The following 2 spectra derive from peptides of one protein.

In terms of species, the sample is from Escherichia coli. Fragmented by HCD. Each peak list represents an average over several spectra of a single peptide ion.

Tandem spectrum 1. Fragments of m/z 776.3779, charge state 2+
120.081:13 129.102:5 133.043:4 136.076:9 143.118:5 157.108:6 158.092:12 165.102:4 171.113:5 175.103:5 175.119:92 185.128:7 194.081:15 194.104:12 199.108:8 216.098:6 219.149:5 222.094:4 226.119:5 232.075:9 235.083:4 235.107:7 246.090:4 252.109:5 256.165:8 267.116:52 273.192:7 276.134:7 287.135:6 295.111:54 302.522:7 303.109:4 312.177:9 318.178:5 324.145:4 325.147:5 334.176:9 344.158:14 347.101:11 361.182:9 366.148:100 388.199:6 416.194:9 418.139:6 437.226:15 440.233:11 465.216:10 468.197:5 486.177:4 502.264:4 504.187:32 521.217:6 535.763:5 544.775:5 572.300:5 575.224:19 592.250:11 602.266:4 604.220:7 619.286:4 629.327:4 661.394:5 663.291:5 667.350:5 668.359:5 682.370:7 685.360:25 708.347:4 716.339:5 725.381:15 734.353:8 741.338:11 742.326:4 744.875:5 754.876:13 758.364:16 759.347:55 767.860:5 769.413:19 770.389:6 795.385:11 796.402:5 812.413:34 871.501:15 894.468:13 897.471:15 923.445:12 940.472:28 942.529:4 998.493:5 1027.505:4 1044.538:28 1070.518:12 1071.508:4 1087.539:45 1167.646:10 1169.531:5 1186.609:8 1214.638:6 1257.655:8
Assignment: MYAVFQS[Carbamyl]GGKQHR
Est. probability: 99%
Alternative assignments: none
What each peak is:
175.119	y1
312.177	y2
440.233	y3
682.370	y6
812.413	y7
940.472	y8
1087.539	y9
1186.609	y10
1257.655	y11
629.327	y11++
295.111	b2
366.148	b3
465.216	b4
157.108	y1-H2O
158.092	y1-NH3
795.385	y7-NH3
923.445	y8-NH3
1070.518	y9-NH3
535.763	y9-NH3++
267.116	a2
437.226	a4
767.860	p-NH3++
143.118	AV-CO internal
171.113	AV internal
235.107	YA internal
276.134	FQ internal
318.178	AVF internal
334.176	YAV internal
120.081	imm(F)
136.076	imm(Y)
796.402	y7-NH3 isotope
1071.508	y9-NH3 isotope

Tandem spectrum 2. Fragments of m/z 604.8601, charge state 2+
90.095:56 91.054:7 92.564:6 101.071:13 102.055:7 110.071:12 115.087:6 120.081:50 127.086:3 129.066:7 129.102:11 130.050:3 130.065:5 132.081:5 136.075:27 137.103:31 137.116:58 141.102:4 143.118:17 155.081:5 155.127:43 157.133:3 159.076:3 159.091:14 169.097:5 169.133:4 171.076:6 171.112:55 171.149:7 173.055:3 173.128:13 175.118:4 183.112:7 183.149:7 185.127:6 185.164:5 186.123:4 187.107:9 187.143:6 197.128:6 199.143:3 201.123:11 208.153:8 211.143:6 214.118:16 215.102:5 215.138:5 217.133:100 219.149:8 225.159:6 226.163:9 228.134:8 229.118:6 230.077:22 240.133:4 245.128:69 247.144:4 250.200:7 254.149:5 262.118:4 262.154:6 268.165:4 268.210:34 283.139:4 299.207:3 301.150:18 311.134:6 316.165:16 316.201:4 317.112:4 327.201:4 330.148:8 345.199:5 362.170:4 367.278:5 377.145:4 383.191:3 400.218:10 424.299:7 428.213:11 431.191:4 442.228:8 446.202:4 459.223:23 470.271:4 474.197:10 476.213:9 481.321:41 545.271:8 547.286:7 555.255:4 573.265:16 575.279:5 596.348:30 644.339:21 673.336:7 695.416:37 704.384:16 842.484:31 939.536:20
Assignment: IGVPFVDGGVIK[Label:13C(6)15N(2)]
Est. probability: 99%
Alternative assignments: none
What each peak is:
155.127	y1
268.210	y2
367.278	y3
424.299	y4
481.321	y5
596.348	y6
695.416	y7
842.484	y8
939.536	y9
470.271	y9++
171.112	b2
137.116	y1-H2O
250.200	y2-H2O
143.118	a2
214.118	GGV internal
230.077	DGG internal
254.149	GVP internal
327.201	GGVI internal
362.170	FVD internal
459.223	PFVD internal
573.265	PFVDGG internal
120.081	imm(F)

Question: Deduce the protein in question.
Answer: Large ribosomal subunit protein bL21 (rplU, P0AG48).

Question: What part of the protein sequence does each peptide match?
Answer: MYAVFQSGGKQHR (1-13), IGVPFVDGGVIK (49-60).

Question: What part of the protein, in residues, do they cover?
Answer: 25/103 residues (24%).